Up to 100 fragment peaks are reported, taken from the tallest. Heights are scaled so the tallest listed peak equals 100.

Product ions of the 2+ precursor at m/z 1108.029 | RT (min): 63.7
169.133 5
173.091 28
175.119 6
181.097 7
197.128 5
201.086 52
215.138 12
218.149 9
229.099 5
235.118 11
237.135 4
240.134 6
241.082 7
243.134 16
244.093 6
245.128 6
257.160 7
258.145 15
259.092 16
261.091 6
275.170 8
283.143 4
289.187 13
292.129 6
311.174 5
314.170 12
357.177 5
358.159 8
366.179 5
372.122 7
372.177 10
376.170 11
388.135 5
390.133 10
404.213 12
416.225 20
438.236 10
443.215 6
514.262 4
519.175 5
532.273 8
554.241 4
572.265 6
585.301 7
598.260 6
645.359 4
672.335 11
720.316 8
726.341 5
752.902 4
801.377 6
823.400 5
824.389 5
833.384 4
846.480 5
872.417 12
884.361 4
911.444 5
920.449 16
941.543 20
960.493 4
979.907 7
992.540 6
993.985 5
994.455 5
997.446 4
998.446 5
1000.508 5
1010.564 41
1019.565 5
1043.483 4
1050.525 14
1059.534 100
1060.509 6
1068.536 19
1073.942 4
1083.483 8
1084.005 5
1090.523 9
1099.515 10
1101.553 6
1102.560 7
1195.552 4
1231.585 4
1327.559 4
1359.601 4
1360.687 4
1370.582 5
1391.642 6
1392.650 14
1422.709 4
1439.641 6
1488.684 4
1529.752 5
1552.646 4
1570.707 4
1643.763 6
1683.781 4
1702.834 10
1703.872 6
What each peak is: none made
Call: unknown

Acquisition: This one is from Mus musculus. Sample conditions: strain: C57; material: sensorimotor cortex homogenate; treatment: monomeric alpha-synuclein (control); time: 3 months post-injection; extract: phosphopeptide enrichment (PolyMAC). Digestion: trypsin. The instrument was Orbitrap Fusion Lumos, and the fragmentation method was HCD.